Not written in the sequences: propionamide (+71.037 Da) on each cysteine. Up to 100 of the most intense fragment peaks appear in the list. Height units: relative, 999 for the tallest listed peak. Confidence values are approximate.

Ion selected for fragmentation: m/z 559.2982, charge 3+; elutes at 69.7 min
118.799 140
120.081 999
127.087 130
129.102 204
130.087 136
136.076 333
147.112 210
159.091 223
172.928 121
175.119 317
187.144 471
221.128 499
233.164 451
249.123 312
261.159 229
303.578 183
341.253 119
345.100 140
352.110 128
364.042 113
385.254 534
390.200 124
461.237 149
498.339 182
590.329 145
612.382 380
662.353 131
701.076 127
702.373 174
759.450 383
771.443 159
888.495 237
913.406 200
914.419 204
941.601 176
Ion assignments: y1 +R = 175.119 | y3 +PI = 385.254 | y4 +L = 498.339 | y5 +N = 612.382 | y6 +F = 759.450 | y7 +E = 888.495 | b2 +FL = 261.159 | b3 +E = 390.200 | b4 +A = 461.237 | a2 = 233.164 | imm(F) = 120.081
Rank 1: FLEAAQQEFNLPIR (99%)
Modifications: none | Theoretical neutral mass: 1674.8730 Da | Backbone bonds with an ion: 9 of 13 | Source protein: GDP-mannose pyrophosphorylase A (GMPPA, A0A3Q1LUY6) | Residues: 68-81 | Taxon: Bos taurus | Neutral mass: 1674.873 Da | Order taken from the database: F1-L2, A5-Q7, P12-I13

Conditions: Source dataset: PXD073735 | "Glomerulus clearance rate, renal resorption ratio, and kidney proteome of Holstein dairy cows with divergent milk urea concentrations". Derived from Bos taurus. Kidney cortex and medulla powder was lysed, separated by SDS-PAGE, and each lane cut into 10 slices for in-gel trypsin digestion. Peptides were run on EASY-nLC 1200 C18 nanoLC with a Q Exactive HF Orbitrap; slice data merged per animal. Sample details: strain: German Holstein; material: kidney cortex and medulla; medium: total mixed ration, 15% crude protein. The protease used was trypsin. Spectrometer: Q Exactive HF.